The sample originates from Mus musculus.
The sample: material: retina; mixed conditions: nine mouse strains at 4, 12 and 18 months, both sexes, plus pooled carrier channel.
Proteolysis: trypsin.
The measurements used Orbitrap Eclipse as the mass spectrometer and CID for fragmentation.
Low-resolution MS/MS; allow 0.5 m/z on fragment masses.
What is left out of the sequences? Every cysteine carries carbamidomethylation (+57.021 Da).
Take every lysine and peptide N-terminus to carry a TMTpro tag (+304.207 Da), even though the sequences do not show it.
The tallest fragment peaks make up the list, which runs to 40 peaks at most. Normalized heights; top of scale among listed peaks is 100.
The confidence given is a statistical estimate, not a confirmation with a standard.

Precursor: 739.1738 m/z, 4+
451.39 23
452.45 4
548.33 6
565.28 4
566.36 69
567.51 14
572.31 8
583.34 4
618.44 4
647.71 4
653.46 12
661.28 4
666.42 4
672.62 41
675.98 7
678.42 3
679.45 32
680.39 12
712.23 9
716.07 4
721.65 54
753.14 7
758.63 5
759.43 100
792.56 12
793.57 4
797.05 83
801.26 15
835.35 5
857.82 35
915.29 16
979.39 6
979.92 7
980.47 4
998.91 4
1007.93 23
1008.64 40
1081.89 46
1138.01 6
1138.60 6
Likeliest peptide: KLGGSLADSYLDEGFLLDK 99%
Mods: only the fixed ones | Molecular formula: C116[13C]21H220N24[15N]6O40 | Matched intensity: 44% | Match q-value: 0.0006 | Protein match: T-complex protein 1 subunit beta (Cct2, P80314) | Organism: Mus musculus
Interpreted peaks:
451.39 23 y1
452.45 4 y1 13C
548.33 6 y2-H2O
565.28 4 ?
566.36 69 y2
567.51 14 y2 13C
572.31 8 ?
583.34 4 ?
618.44 4 b7(2+)
647.71 4 ?
653.46 12 ?
661.28 4 ?
666.42 4 ?
672.62 41 ?
675.98 7 b8(2+)
678.42 3 ?
679.45 32 y3
680.39 12 y3 13C
712.23 9 ?
716.07 4 ?
721.65 54 ?
753.14 7 ?
758.63 5 ?
759.43 100 ?
792.56 12 y4
793.57 4 y4 13C
797.05 83 ?
801.26 15 b10(2+)
835.35 5 ?
857.82 35 b11(2+)
915.29 16 b12(2+)
979.39 6 ?
979.92 7 b13(2+)
980.47 4 ?
998.91 4 ?
1007.93 23 b14(2+)
1008.64 40 ?
1081.89 46 b15(2+)
1138.01 6 ?
1138.60 6 ?